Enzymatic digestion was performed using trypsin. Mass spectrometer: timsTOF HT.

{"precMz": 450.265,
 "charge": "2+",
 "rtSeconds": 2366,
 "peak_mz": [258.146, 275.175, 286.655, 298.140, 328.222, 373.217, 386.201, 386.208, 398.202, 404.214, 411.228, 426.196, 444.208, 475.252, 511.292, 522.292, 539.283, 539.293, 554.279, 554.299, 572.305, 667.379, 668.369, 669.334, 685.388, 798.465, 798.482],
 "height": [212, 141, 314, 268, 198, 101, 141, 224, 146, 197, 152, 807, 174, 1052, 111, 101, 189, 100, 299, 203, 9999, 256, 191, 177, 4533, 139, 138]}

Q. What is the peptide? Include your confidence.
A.
1) TLLPAEQK, 99%

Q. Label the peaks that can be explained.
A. 572.305: y5, 685.388: y6, 475.252: y4, 426.196: internal PAEQ, 286.655: y5^2, 298.140: internal PAE, 667.379: y6-H2O, 258.146: y2-NH3, 554.299: y5-H2O, 328.222: b3, 404.214: y3, 386.201: y3-H2O, 798.465: y7

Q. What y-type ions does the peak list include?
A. y3, y4, y5, y6 and y7.

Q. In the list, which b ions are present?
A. b3.

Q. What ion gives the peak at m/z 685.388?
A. That peak, m/z 685.388, is y6: the last 6 residues (LPAEQK), charge 1+.